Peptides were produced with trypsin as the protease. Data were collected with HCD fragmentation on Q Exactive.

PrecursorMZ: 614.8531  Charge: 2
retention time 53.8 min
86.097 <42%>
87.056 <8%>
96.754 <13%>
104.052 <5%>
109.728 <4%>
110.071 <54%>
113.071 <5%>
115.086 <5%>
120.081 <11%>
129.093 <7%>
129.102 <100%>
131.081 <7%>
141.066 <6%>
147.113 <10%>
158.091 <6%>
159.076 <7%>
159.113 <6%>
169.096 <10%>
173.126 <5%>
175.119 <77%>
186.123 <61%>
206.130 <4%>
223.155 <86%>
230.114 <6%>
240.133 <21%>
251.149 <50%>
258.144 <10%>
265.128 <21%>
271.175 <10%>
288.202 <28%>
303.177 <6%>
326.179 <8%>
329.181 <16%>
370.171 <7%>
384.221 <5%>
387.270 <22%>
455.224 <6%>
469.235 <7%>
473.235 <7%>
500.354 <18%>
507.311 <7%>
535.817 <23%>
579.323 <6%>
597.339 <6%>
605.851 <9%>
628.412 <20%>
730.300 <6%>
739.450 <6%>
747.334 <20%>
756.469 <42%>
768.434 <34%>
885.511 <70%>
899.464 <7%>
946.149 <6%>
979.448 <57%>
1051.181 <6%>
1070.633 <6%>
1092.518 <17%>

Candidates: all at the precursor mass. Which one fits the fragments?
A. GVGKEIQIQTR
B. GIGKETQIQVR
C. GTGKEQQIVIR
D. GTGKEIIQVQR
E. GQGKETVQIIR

C, namely GTGKEQQIVIR. Series b and y, matched ions: 1 for A, 1 for B, 12 for C, 9 for D and 3 for E.

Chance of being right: 0.99
Marked peaks: 86.097 -> immonium L/I | 131.081 -> a(2) | 141.066 -> b(2)-H2O | 158.091 -> y(1)-NH3 | 159.076 -> b(2) | 175.119 -> y(1) | 271.175 -> y(2)-NH3 | 288.202 -> y(2) | 326.179 -> b(4)-H2O | 387.270 -> y(3) | 455.224 -> b(5)-H2O | 473.235 -> b(5) | 500.354 -> y(4) | 507.311 -> y(8)^2+ | 535.817 -> y(9)^2+ | 605.851 -> precursor-H2O^2+ | 628.412 -> y(5) | 739.450 -> y(6)-NH3 | 756.469 -> y(6) | 885.511 -> y(7) | 1070.633 -> y(9)